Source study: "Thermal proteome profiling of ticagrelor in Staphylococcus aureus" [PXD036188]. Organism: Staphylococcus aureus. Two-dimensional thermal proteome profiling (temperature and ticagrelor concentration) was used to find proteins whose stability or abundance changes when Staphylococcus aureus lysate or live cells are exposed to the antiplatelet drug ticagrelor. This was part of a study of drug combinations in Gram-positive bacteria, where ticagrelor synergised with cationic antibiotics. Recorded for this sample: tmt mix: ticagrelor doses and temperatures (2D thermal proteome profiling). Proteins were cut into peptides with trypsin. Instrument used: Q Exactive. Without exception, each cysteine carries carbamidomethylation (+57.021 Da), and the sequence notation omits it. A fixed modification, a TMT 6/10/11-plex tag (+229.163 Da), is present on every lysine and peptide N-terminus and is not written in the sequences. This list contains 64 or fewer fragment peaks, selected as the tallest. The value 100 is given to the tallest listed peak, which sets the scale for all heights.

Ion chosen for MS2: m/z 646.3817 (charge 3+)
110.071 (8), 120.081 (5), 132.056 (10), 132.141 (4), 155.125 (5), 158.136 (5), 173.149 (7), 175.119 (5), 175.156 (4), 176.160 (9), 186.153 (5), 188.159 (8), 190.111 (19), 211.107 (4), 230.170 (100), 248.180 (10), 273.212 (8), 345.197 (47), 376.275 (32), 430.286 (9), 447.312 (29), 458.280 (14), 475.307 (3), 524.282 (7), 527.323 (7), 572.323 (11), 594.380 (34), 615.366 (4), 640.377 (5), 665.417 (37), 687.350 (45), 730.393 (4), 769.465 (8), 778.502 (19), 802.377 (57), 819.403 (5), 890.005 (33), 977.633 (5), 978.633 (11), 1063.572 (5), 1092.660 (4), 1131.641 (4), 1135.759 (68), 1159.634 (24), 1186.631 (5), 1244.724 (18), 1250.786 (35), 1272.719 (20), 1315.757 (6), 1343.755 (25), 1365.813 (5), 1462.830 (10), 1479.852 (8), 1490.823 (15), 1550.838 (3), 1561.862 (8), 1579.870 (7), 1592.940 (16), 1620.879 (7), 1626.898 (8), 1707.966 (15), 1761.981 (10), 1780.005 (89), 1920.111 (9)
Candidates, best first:
1. DINDDKLAFAK - 99%
PTMs: only the fixed ones
Formula: C79[13C]12H148N17[15N]3O25
Calculated monoisotopic mass: 1936.1238 Da
Share of listed intensity explained: 66%
Cleavages seen: 10 of 10
Protein: Alcohol dehydrogenase (adh, Q99W07)
Protein's organism: Staphylococcus aureus
Cleavage: one end was not made by the enzyme
Order taken from the database: none
Peak assignments: y1+ at 376.28; y2+ at 447.31; y3+ at 594.38; y4+ at 665.42; y5+ at 778.50; y6+ at 1135.76; y7+ at 1250.79; y8+ at 1365.81; y9+ at 1479.85; y10+ at 1592.94; b1+ at 345.20; b2+ at 458.28; b3+ at 572.32; b4+ at 687.35; b5+ at 802.38; b6+ at 1159.63; b7+ at 1272.72; b8+ at 1343.76; b9+ at 1490.82; b10+ at 1561.86; y9-NH3+ at 1462.83; a2+ at 430.29; a6+ at 1131.64; a7+ at 1244.72; a8+ at 1315.76; precursor-H2O+++ at 640.38; imm. F at 120.08; whole tag at 230.17